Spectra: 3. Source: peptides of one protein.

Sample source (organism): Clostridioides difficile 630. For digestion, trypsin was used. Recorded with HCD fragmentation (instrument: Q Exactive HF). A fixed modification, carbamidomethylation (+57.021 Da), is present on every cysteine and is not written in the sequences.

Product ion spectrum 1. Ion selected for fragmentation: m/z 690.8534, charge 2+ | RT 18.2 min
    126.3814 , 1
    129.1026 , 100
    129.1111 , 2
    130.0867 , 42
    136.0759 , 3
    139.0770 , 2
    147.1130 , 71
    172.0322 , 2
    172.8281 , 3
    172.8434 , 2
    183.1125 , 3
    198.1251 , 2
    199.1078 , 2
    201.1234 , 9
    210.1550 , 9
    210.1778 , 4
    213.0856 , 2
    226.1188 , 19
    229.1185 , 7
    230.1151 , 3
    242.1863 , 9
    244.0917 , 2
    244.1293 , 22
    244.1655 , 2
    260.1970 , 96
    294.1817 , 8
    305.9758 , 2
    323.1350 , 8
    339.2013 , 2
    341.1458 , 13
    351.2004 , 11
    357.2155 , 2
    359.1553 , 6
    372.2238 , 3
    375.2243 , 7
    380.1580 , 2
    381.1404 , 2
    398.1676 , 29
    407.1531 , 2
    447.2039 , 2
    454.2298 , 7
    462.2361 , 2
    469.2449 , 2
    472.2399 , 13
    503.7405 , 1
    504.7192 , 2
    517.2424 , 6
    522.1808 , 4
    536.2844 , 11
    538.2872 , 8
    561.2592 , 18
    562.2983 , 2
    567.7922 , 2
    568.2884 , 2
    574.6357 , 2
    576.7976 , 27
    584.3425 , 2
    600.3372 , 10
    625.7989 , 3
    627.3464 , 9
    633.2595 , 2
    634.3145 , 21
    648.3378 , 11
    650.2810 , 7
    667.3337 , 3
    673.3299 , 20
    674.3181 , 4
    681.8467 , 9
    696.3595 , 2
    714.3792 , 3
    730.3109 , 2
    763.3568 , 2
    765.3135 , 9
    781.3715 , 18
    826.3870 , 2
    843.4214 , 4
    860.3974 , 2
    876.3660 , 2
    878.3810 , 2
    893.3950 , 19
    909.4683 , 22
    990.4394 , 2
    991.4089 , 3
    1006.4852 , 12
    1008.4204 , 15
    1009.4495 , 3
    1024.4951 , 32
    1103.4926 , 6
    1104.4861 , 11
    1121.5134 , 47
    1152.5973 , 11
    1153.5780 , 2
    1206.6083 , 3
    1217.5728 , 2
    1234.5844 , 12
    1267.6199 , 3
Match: IDKDKNEYDIK (prob. 0.99)
Labelled peaks:
y1-H2O+: 129.1026
y2+: 260.1970
y1+: 147.1130
b9+: 1121.5134
y1-NH3+: 130.0867
y8+: 1024.4951
y9++: 576.7976
y7+: 909.4683
int DK: 244.1293
y10++: 634.3145
y6+: 781.3715
b9++: 561.2592
b4+: 472.2399
b8+: 1006.4852
y9+: 1152.5973
b9-NH3+: 1104.4861
b5+: 600.3372
y2-H2O+: 242.1863
a2+: 201.1234
precursor-H2O++: 681.8467
y4+: 538.2872
y3+: 375.2243
b4-H2O+: 454.2298
b2+: 229.1185
b9-H2O+: 1103.4926
int DKD: 359.1553
int NEYD: 522.1808
b7+: 843.4214
y5+: 667.3337
imm(Y): 136.0759
y10+: 1267.6199
int KDK: 372.2238
b6+: 714.3792
y10-NH3++: 625.7989
y9-NH3++: 568.2884
b3+: 357.2155
b3-H2O+: 339.2013
b7-NH3+: 826.3870
y6-H2O+: 763.3568
y9-H2O++: 567.7922
b10-NH3+: 1217.5728
int NE: 244.0917

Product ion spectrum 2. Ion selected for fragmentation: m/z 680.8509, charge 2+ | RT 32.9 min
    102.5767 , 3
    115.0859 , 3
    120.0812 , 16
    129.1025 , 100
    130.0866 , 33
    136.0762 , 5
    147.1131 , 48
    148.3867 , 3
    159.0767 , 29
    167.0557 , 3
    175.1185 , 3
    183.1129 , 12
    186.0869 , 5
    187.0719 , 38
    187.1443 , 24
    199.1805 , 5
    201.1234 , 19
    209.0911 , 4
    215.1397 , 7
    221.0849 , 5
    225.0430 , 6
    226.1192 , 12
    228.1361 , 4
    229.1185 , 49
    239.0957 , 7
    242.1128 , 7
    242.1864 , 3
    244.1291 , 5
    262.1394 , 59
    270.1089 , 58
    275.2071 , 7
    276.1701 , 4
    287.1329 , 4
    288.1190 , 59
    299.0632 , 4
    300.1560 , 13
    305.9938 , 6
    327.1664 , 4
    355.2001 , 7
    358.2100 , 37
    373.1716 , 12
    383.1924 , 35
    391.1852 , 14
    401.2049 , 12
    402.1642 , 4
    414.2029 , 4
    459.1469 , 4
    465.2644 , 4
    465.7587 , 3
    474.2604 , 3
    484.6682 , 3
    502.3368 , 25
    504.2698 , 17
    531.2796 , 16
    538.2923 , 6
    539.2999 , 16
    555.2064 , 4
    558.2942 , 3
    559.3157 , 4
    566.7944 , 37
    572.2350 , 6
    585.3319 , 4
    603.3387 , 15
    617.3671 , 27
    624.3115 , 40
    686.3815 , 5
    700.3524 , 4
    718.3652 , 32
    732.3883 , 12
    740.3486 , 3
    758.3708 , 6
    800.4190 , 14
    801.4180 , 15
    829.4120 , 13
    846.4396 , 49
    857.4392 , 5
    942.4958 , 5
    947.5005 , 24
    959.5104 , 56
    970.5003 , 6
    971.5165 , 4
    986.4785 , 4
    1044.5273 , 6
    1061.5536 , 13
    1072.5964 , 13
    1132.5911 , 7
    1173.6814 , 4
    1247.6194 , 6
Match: IDANTKDVLEDK (prob. 0.99)
Labelled peaks:
y1-H2O+: 129.1025
y2+: 262.1394
b2+: 229.1185
y1+: 147.1131
y11++: 624.3115
y10++: 566.7944
y1-NH3+: 130.0866
y6+: 718.3652
y8+: 947.5005
a2+: 201.1234
y4+: 504.2698
y9++: 531.2796
y5+: 603.3387
y3+: 391.1852
b3+: 300.1560
y9+: 1061.5536
y3-H2O+: 373.1716
y10+: 1132.5911
y11+: 1247.6194
y9-NH3+: 1044.5273
b7+: 758.3708
y2-H2O+: 244.1291
b8+: 857.4392
y6-H2O+: 700.3524
b4+: 414.2029
int DANT: 402.1642
y5-H2O+: 585.3319
y8++: 474.2604

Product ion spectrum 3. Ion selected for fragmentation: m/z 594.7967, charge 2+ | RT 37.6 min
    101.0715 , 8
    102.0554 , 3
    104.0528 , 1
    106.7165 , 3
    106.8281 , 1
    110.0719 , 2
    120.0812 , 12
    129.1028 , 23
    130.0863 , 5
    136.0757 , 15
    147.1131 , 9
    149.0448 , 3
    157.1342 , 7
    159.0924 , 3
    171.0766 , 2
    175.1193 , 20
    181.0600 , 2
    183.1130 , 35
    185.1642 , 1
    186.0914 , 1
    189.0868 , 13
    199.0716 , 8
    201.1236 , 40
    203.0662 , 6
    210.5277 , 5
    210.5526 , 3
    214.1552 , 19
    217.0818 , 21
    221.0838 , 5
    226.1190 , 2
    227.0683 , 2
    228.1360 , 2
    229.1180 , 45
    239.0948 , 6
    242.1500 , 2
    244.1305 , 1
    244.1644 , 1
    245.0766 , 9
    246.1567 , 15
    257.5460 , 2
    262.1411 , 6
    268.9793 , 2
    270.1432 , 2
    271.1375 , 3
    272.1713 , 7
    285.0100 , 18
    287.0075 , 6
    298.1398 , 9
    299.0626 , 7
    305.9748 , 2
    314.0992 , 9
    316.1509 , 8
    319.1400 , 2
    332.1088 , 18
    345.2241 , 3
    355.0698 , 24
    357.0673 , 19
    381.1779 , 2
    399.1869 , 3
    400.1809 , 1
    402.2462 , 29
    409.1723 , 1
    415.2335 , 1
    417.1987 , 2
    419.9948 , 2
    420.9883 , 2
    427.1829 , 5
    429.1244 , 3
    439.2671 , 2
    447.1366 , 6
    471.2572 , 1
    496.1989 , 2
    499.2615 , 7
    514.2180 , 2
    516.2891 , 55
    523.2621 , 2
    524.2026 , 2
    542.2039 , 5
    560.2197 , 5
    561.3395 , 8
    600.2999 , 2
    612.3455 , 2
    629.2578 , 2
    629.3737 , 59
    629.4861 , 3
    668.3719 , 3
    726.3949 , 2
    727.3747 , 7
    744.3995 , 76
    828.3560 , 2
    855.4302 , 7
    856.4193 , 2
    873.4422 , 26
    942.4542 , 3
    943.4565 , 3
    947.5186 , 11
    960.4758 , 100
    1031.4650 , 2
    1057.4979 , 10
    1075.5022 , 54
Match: LDSEDLNGVAR (prob. 0.99)
Labelled peaks:
y9+: 960.4758
y7+: 744.3995
y6+: 629.3737
y5+: 516.2891
y10+: 1075.5022
b2+: 229.1180
a2+: 201.1236
y4+: 402.2462
y8+: 873.4422
int SE: 217.0818
y1+: 175.1193
int DSE: 332.1088
y2+: 246.1567
int SE-CO: 189.0868
y10-H2O+: 1057.4979
int ED: 245.0766
int DSE-H2O: 314.0992
b3-H2O+: 298.1398
b3+: 316.1509
int SE-H2O: 199.0716
y7-NH3+: 727.3747
y5-NH3+: 499.2615
y8-H2O+: 855.4302
int DSED: 447.1366
int DS: 203.0662
b5+: 560.2197
b4-H2O+: 427.1829
b5-H2O+: 542.2039
y3+: 345.2241
imm(E): 102.0554
y9-NH3+: 943.4565
y7-H2O+: 726.3949
y6-NH3+: 612.3455
int LN: 228.1360
y8-NH3+: 856.4193
int ED-H2O: 227.0683
int DLNG: 400.1809

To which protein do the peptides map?
Peptidase propeptide and ypeb domain protein (CD630_16220, Q186H8).

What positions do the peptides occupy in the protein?
IDANTKDVLEDK (110-121), LDSEDLNGVAR (125-135), IDKDKNEYDIK (180-190).

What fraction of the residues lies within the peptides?
Coverage by residue: 34 of 205 (17%).